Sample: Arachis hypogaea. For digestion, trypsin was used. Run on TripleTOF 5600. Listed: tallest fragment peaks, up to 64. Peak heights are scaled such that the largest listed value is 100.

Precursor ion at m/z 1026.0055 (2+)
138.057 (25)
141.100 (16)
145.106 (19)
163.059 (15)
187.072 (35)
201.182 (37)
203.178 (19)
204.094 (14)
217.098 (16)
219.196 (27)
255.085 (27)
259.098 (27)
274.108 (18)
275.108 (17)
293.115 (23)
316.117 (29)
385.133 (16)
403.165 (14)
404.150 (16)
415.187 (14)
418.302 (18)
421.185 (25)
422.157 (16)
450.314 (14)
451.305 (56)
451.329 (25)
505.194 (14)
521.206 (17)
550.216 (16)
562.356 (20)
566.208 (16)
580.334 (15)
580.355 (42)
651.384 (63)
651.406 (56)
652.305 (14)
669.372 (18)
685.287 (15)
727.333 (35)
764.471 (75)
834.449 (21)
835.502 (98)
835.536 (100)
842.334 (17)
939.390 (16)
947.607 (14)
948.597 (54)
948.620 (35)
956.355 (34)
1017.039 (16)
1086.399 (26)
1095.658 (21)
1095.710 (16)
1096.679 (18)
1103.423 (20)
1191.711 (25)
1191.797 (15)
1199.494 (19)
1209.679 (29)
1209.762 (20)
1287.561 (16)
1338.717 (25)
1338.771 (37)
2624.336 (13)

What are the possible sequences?
FSGEEYENFIALAEK[+304.2054] (0.99)

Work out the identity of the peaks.
y5	835.536
y4	764.471
y3	651.406
y6	948.597
y2	580.355
y9	1338.771
internal GE	187.072
b8	956.355
y8	1209.679
internal GEE	316.117
internal EE	259.098
b9-NH3	1086.399
y1	451.329
y8-H2O	1191.711
b4	421.185
internal EY	293.115
y7	1095.658
b9	1103.423
y2-H2O	562.356
b10-NH3	1199.494
b3-H2O	274.108
y7 isotope	1096.679
internal EY-H2O	275.108
b7	842.334
b2-H2O	217.098
internal EEY-H2O	404.150
internal EEY	422.157
b5	550.216
precursor-H2O++	1017.039
b11	1287.561
b4-H2O	403.165

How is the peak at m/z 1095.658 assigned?
mz=1095.658; ion=y7; description=the last 7 residues (FIALAEK), charge 1+

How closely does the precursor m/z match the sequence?
Error -11.6 ppm vs. calculated m/z 1026.0174.